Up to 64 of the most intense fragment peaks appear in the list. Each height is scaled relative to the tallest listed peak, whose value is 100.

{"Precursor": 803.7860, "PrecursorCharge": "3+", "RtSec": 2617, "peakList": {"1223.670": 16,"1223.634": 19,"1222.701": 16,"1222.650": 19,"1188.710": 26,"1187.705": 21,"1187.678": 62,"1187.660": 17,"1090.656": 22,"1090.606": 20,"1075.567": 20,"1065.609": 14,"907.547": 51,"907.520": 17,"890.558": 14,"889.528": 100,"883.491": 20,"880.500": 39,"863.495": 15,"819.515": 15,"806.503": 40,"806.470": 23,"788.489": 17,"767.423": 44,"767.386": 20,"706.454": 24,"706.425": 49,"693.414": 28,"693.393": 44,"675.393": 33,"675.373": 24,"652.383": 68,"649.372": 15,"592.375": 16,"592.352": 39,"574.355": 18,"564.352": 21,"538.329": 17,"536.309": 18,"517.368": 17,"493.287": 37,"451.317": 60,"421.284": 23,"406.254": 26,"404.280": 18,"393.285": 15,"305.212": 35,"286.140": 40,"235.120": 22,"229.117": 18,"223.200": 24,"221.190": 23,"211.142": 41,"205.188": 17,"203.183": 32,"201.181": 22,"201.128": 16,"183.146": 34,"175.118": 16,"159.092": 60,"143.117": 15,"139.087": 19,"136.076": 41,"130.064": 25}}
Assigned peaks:
159.092  immonium W
211.142  internal PL
229.117  internal LD
286.140  internal LDG
305.212  cleaved tag
406.254  b1
451.317  y1
493.287  b2
536.309  internal PPLLD
574.355  b3-H2O
592.352  b3
652.383  y4
675.393  b4-H2O
693.414  b4
767.423  y5
788.489  b5-H2O
806.503  b5
863.495  y6-NH3
880.500  y6
889.528  b6-H2O
907.547  b6
1090.656  y8
1187.705  y9
1188.710  y9 13C
1222.650  b8
Peptide: [iTRAQ8plex]-TSVTLTWEPPLLDGGSK[iTRAQ8plex] 0.99
Modifications: an iTRAQ 8-plex tag on the N-terminus and an iTRAQ 8-plex tag on K17; Elemental formula: C95[13C]14H177N25[15N]2O33; Mass error: -2.1 ppm; Explained intensity: 51%; Cleavages seen: 12 of 16; Protein match: Titin (TTN, A0ABI8A553); Precursor neutral mass: 2408.336 Da; Order not fixed by the main ion series: W7-E8, P10-L11, G14-S16

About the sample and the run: The sample was prepared from Felis catus. Experimental condition: time: 7 days post-infection. Digestion was done with trypsin. MS used: TripleTOF 5600.